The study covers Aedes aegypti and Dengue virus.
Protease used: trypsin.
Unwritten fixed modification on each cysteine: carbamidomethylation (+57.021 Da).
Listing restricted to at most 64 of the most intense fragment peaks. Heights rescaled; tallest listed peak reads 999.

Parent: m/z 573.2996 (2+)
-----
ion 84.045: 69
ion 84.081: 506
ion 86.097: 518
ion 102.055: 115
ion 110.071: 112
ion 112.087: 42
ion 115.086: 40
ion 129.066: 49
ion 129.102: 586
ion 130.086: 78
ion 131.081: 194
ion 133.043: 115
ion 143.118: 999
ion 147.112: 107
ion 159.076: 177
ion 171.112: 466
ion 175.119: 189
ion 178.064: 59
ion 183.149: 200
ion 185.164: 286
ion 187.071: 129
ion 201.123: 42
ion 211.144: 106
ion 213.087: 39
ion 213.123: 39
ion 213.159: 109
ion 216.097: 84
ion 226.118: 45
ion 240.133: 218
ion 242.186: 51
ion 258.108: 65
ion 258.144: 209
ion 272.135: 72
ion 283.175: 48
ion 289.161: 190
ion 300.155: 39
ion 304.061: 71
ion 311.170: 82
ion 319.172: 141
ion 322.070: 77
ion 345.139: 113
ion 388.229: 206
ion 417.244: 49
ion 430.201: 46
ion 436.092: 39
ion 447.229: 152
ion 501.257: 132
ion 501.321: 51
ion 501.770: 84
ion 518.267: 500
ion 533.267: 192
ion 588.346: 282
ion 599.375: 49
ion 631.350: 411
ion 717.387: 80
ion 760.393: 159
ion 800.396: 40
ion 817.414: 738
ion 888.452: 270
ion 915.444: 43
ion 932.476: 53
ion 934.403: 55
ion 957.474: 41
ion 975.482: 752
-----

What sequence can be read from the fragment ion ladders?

Precursor record: m/z 573.2996 | charge 2+ | neutral mass 1144.585 Da.

y fragments, read from the C-terminus, starting with one water and one proton (19.018):
y1 175.119: +156.101 = R
y3 319.172: +144.053 = a mass that would fit G + S
y4 447.229: +128.057 = Q
y5 518.267: +71.038 = A
y6 631.350: +113.083 = L/I
y7 760.393: +129.043 = E
y8 817.414: +57.021 = G
y9 888.452: +71.038 = A
y10 975.482: +87.030 = S
From the last y ion up to MH+: 170.11 = a mass that would fit A + V, or G + L/I

Stepping through the b ions from the N-terminus, beginning from a proton (1.007):
b2 171.112: +170.105 = a mass that would fit A + V, or G + L/I
b3 258.144: +87.032 = S

Combined: [gap 170.105]SAGELAQ[gap 144.053]R. These steps give only the mass of each gap. L = Leu or Ile.

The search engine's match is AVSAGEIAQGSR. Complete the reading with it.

The gap of 170.105 is AV, calculated 170.106.
The gap of 144.053 is GS, calculated 144.053.
Whole peptide: calculated 1144.584 Da, measured 1144.585.

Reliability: almost certain
Annotated peaks: immonium E-H2O = 84.045 | immonium L/I = 86.097 | immonium E = 102.055 | immonium R-NH3 = 112.087 | int(AG) = 129.066 | int(SA-CO) = 131.081 | a2+ = 143.118 | int(SA) = 159.076 | b2+ = 171.112 | y1+ = 175.119 | int(GE) = 187.071 | int(SAG) = 216.097 | b3-H2O+ = 240.133 | int(AGE) = 258.108 | b3+ = 258.144 | int(GEI) = 300.155 | b4-H2O+ = 311.170 | y3+ = 319.172 | int(SAGE) = 345.139 | y4-NH3+ = 430.201 | y4+ = 447.229 | y5+ = 518.267 | y6+ = 631.350 | y7+ = 760.393 | y8+ = 817.414 | y9+ = 888.452 | y10-H2O+ = 957.474 | y10+ = 975.482